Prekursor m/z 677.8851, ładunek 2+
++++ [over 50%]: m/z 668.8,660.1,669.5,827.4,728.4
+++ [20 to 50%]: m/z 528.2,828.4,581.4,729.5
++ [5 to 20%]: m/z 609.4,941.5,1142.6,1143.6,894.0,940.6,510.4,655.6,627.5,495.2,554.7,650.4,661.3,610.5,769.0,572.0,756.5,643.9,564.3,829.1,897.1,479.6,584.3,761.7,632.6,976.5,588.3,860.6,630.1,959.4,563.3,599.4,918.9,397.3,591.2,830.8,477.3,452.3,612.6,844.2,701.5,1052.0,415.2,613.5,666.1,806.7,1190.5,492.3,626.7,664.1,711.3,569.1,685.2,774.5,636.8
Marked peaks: 397.3 (b4-H2O); 415.2 (b4); 510.4 (b5-H2O); 528.2 (b5); 564.3 (y5-NH3); 572.0 (y10²⁺); 581.4 (y5); 609.4 (b6-H2O); 627.5 (b6); 668.8 (precursor-H2O²⁺); 728.4 (y6); 729.5 (y6+i); 756.5 (b7-H2O); 774.5 (b7); 827.4 (y7); 828.4 (y7+i); 940.6 (y8); 1142.6 (y10)
Peptide call: VLTTLVFDTFAK
Probability: 0.90
Mods: none
Monoisotopic mass: 1353.7544 Da
Mass error: +0.9 ppm
Matched intensity: 46%
Neutral mass: 1353.756 Da
Order not shown by the fragments: V1-L2, D8-K12

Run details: Species listed for the study: Bathymodiolus thermophilus and Bathymodiolus azoricus. Experimental condition: material: gill tissue. Digested with trypsin. Fragments were measured at unit resolution, so match them within 0.5 m/z.